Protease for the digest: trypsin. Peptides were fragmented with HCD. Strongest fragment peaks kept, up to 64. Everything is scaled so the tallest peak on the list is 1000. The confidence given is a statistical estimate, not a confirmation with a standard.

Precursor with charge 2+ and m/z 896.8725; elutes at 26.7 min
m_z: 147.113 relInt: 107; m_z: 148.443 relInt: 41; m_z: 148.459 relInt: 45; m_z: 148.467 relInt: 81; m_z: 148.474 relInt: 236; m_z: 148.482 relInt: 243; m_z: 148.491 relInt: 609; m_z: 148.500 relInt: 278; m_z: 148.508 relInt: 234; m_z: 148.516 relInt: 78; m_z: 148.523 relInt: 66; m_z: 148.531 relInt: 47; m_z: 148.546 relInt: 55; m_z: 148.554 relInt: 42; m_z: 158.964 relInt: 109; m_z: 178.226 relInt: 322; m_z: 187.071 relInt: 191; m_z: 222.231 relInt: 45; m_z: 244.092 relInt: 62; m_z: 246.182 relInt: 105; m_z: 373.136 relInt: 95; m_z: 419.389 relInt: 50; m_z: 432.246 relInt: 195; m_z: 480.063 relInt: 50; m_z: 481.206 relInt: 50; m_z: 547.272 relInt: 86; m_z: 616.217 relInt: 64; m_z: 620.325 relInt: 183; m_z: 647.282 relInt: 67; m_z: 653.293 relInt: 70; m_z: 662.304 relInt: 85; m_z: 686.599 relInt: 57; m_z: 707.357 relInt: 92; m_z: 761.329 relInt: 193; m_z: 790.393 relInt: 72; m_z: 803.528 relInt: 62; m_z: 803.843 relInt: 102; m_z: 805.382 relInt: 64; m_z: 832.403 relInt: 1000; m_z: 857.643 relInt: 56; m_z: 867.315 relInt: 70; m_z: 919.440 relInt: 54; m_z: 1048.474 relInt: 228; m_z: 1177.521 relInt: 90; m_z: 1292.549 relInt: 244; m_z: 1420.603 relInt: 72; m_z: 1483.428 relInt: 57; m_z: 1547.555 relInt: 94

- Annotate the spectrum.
  147.113 y1+; 187.071 b2+; 244.092 b3+; 246.182 y2+; 373.136 b4+; 432.246 y4+; 547.272 y5+; 616.217 b6+; 662.304 y6+; 790.393 y7+; 803.843 y14++; 919.440 y8+; 1048.474 y9+; 1177.521 y10+; 1292.549 y11+; 1420.603 y12+; 1547.555 b14+

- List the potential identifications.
  ADGEQDEEEKDDGEVK
Probability correct: 99%